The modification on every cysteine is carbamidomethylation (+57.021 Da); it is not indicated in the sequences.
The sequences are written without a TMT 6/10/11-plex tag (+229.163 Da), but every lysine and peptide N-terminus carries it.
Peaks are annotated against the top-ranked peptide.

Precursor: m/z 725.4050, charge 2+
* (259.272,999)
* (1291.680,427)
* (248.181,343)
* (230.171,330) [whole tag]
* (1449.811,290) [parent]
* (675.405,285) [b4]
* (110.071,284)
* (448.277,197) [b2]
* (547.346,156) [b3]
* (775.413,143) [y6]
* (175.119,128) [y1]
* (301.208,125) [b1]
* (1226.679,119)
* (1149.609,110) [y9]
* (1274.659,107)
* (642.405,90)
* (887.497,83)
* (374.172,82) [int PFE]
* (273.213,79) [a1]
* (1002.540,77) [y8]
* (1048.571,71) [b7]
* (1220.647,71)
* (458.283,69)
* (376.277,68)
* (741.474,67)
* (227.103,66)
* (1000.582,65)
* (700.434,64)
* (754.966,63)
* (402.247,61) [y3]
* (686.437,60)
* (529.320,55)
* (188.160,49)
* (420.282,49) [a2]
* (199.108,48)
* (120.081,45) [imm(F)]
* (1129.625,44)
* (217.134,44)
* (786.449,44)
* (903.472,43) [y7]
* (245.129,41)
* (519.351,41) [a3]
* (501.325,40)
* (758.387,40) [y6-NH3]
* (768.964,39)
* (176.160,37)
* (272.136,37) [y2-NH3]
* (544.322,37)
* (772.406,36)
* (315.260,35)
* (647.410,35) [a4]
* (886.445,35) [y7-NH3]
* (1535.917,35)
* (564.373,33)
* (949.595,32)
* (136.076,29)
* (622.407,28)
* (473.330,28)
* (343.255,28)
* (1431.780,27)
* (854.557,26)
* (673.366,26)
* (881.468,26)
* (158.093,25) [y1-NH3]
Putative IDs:
- AFVQPFELNR (near certain)
Modified residues: only the fixed ones
Error: -1.7 ppm
Protein match: Surfactin synthase subunit 2 (srfAB, Q04747)

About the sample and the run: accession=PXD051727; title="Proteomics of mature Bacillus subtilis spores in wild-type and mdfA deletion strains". The sample originates from Bacillus subtilis PY79. Sample details: strain: PY79; material: mature spores; extract: high pH reversed-phase peptide fraction; fraction: 7. Digestion protease: trypsin. Mass spectrometer used: Orbitrap Fusion.